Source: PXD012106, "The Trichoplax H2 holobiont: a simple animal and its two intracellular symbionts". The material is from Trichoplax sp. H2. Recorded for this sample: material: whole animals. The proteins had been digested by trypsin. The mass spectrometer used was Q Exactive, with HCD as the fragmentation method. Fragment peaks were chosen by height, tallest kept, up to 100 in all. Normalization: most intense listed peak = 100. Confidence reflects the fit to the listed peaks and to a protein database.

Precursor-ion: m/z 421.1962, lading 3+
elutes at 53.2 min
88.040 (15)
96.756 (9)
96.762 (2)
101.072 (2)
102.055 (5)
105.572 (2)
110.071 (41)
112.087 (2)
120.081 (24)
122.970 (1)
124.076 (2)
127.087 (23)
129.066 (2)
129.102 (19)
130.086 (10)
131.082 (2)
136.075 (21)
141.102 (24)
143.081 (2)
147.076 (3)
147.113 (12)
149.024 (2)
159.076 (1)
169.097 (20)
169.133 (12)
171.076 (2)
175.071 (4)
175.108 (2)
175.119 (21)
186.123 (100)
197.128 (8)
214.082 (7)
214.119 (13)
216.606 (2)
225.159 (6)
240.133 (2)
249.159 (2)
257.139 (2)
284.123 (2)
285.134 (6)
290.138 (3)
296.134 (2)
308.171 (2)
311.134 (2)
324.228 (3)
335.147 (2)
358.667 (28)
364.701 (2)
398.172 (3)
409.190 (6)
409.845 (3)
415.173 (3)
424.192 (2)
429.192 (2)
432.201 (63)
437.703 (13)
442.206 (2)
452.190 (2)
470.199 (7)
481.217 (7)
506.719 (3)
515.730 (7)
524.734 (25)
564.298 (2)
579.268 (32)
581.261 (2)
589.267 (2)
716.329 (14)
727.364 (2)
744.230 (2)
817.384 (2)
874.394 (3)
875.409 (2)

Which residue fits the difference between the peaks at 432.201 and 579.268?
Observed 147.067, residue mass 147.068, matched to phenylalanine (F).

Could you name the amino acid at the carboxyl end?
Arginine [R].

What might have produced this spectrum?
NVSSGTHFPC[Carbamidomethyl]R
Posterior probability: 99%

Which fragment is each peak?
110.071 (H immonium) | 112.087 (R-NH3 immonium) | 120.081 (F immonium) | 131.082 (internal-GT-CO) | 147.076 (internal-SS-CO) | 159.076 (internal-GT) | 175.071 (internal-SS) | 175.119 (y1) | 186.123 (a2) | 214.119 (b2) | 216.606 (y3²⁺) | 257.139 (internal-HF-CO) | 284.123 (b3-NH3) | 285.134 (internal-HF) | 290.138 (y4²⁺) | 296.134 (internal-GTH) | 335.147 (y2) | 358.667 (y5²⁺) | 409.190 (y6²⁺) | 415.173 (y3-NH3) | 429.192 (y7-NH3²⁺) | 432.201 (y3) | 437.703 (y7²⁺) | 481.217 (y8²⁺) | 515.730 (y9-H2O²⁺) | 524.734 (y9²⁺) | 579.268 (y4) | 716.329 (y5) | 817.384 (y6) | 874.394 (y7)

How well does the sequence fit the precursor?
The calculated value is m/z 421.1963, and the resulting error is -0.1 ppm.

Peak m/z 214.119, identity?
The ion at m/z 214.119 is b2, corresponding to the first 2 residues (NV), charge 1+.

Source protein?
Transmembrane 9 superfamily member (TRIADDRAFT_29152, B3S4P8, Trichoplax adhaerens), residues 412 to 422.